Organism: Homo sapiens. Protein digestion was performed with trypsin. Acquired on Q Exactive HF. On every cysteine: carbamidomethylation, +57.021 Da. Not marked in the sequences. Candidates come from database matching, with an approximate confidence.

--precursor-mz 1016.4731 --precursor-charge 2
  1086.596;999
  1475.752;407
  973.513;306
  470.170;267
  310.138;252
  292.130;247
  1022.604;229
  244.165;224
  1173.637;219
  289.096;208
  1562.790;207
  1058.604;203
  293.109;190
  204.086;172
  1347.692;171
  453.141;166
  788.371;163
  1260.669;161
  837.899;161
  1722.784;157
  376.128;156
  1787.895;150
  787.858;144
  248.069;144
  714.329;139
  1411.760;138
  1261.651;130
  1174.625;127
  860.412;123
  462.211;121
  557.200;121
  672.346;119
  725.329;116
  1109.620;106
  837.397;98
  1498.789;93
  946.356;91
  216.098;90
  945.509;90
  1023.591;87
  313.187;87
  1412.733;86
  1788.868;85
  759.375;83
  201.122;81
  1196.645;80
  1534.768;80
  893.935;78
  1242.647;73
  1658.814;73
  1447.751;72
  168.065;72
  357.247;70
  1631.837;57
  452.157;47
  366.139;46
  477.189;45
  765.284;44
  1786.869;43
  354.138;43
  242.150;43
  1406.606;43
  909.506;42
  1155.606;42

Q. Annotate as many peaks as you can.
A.
y2: 310.138
y3: 470.170
y4: 557.200
y8: 946.356
b4: 462.211
b6: 672.346
b7: 759.375
b9: 973.513
b10: 1086.596
b11: 1173.637
b12: 1260.669
b13: 1347.692
b14: 1475.752
b15: 1562.790
b16: 1722.784
y2-18: 292.130
y2-17: 293.109
y3-18: 452.157
y3-17: 453.141
b10-64: 1022.604
b11-18: 1155.606
b12-18: 1242.647
b14-64: 1411.760
b15-64: 1498.789
b16-64: 1658.814
b17-64: 1786.869
a10: 1058.604
a14: 1447.751
LS internal: 201.122
SQ internal: 216.098
SC internal: 248.069
CQ internal: 289.096
QSC internal: 376.128

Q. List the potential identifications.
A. GM[+15.9949]TRPLSTLISSSQSCQY
Probability correct: 0.98

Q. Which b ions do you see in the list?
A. b4, b6, b7, b9, b10, b11, b12, b13, b14, b15 and b16.

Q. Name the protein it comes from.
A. Apolipoprotein B-100 (APOB, P04114), residues 230 to 247.

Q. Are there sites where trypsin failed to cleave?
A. No site was missed.

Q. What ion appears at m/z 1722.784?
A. The peak at m/z 1722.784 is the ion b16, which here means the first 16 residues (GMTRPLSTLISSSQSC), charge 1+.